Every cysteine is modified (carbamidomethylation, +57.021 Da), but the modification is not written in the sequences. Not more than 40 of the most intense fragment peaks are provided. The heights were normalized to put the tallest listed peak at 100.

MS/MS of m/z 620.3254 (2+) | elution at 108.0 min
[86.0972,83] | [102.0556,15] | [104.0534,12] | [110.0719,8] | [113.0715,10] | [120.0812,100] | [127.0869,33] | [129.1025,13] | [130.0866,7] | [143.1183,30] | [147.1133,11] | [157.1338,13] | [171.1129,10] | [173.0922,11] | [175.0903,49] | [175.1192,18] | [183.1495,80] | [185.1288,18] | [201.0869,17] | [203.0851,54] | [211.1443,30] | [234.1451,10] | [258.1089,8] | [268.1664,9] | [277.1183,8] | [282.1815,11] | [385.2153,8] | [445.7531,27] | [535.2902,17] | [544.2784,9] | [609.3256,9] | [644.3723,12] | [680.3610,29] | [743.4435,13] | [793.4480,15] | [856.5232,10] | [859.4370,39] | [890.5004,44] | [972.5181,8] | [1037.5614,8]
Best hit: AMFPLAFDLSK
Confidence: very high
Competing matches: none found
Bonds covered: 7 of 10; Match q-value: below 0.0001; Protein's organism: Paracoccus denitrificans; Order not fixed by the main ion series: A1-M2, F7-L9
What each peak is:
* 120.0812 = immonium F
* 86.0972 = immonium L/I
* 183.1495 = int(PL-CO)
* 203.0851 = b2+
* 175.0903 = a2+
* 890.5004 = y8+
* 211.1443 = int(PL)
* 680.3610 = y6+
* 445.7531 = y8++
* 185.1288 = int(LA)
* 793.4480 = y7+
* 157.1338 = int(LA-CO)
* 129.1025 = y1-H2O+
* 104.0534 = immonium M
* 147.1133 = y1+
* 282.1815 = int(PLA)
* 234.1451 = y2+
* 544.2784 = int(PLAFD)
* 609.3256 = y5+
* 1037.5614 = y9+
* 130.0866 = y1-NH3+

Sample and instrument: The sample analysed here came from Paracoccus denitrificans PD1222. The sample: strain: PD1222; material: cells; time: mid-exponential phase; extract: SDS lysate, tryptic peptides (SP3). Proteolytic enzyme: trypsin. MS instrument: Q Exactive.